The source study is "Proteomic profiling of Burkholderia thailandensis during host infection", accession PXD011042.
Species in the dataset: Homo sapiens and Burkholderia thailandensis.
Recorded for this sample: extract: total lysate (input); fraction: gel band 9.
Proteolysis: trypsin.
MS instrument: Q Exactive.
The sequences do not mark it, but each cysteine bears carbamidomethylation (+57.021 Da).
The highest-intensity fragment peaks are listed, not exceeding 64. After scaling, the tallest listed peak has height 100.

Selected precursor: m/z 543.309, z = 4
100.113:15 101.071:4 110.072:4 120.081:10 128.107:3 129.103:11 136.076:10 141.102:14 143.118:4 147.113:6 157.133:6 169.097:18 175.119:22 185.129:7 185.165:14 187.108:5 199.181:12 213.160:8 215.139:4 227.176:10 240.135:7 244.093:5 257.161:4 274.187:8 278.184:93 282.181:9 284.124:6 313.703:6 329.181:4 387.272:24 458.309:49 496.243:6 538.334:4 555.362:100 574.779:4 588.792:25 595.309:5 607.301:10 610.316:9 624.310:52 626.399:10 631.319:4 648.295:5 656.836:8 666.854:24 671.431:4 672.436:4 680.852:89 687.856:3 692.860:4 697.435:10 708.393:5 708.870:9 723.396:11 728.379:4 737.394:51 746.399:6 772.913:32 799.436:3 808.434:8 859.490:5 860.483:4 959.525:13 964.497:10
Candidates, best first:
- VSAAVQDRHPDALLAAPALVR (99%)
PTMs: none
Theoretical neutral mass: 2169.2018 Da
Share of listed intensity explained: 76%
Bond coverage: 13 of 20
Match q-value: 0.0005
Protein's organism: Burkholderia thailandensis
Order not shown by the fragments: V1-S2, V5-H9, P10-D11
Peaks accounted for:
100.113 15 ?
101.071 4 imm. Q
110.072 4 imm. H
120.081 10 ?
128.107 3 ?
129.103 11 ?
136.076 10 ?
141.102 14 ?
143.118 4 ?
147.113 6 ?
157.133 6 int AL-CO
169.097 18 b2-H2O
175.119 22 y1
185.129 7 int AL
185.165 14 int LV-CO
187.108 5 b2
199.181 12 int LL-CO
213.160 8 int LV
215.139 4 ?
227.176 10 int LL
240.135 7 b3-H2O
244.093 5 int QD
257.161 4 y2-NH3
274.187 8 y2
278.184 93 y5++
282.181 9 int PAL
284.124 6 int PDA
313.703 6 y6++
329.181 4 b4
387.272 24 y3
458.309 49 y4
496.243 6 ?
538.334 4 y5-NH3
555.362 100 y5
574.779 4 ?
588.792 25 b11++
595.309 5 ?
607.301 10 ?
610.316 9 ?
624.310 52 b12++
626.399 10 y6
631.319 4 ?
648.295 5 ?
656.836 8 ?
666.854 24 ?
671.431 4 ?
672.436 4 ?
680.852 89 b13++
687.856 3 ?
692.860 4 ?
697.435 10 y7
708.393 5 ?
708.870 9 ?
723.396 11 ?
728.379 4 ?
737.394 51 b14++
746.399 6 ?
772.913 32 b15++
799.436 3 ?
808.434 8 b16++
859.490 5 ?
860.483 4 ?
959.525 13 ?
964.497 10 b9